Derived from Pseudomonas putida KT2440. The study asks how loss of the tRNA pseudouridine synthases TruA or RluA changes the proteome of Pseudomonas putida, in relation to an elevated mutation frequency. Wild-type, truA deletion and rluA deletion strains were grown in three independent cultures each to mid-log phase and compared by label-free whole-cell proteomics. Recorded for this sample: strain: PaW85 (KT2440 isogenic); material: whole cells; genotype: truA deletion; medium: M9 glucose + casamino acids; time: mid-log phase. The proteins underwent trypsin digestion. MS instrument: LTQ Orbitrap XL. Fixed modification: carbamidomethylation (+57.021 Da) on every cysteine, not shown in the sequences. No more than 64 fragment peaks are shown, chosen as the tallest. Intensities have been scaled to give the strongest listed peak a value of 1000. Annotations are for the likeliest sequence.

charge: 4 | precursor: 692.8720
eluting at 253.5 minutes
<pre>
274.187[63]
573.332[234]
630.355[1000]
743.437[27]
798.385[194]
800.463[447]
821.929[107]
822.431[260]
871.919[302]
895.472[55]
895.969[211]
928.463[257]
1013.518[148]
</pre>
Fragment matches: 274.187 -> y2; 573.332 -> y5; 630.355 -> y6; 743.437 -> y7; 798.385 -> b13++; 800.463 -> y8; 871.919 -> b14++; 928.463 -> b15++; 1013.518 -> b17++
Peptide call: YKLVDDYAQREVDFLLGIGGIEVR
Confidence: 90%
Mods: none; Chemical formula: C126H198N32O38; Error: +1.6 ppm; Matched intensity: 81%; Backbone bonds with an ion: 8 of 23; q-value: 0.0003; Source protein: dihydrouracil dehydrogenase (NAD(+)) (pydX, Q88FQ1); Location: 186-209